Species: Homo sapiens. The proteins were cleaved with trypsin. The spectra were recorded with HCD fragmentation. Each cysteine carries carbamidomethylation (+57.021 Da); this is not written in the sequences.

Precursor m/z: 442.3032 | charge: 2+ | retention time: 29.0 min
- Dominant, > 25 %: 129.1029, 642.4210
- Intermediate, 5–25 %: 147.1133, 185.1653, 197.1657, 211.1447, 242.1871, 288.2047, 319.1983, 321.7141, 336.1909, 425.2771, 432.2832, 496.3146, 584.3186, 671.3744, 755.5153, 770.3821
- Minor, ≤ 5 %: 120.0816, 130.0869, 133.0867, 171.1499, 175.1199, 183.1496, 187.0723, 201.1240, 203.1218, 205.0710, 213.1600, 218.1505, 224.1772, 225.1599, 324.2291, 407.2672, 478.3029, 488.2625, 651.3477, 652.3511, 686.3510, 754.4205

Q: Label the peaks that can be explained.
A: 129.1029 [y(1)-H2O], 130.0869 [y(1)-NH3], 147.1133 [y(1)], 183.1496 [int. IP-CO], 201.1240 [y(2)-NH3], 211.1447 [int. IP], 218.1505 [y(2)], 224.1772 [b(2)-H2O], 225.1599 [b(2)-NH3], 242.1871 [b(2)], 319.1983 [y(3)], 321.7141 [y(6) 2+], 324.2291 [int. IPL], 425.2771 [int. PLIT], 432.2832 [y(4)], 496.3146 [int. PLITA], 642.4210 [y(6)]

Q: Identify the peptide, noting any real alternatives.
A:
- KIPLITAK: 99%

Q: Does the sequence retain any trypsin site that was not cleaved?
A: 1, located after K1.

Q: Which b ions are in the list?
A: b2.

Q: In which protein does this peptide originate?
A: YEATS domain-containing protein 2 (YEATS2, Q9ULM3), residues 1160 to 1167.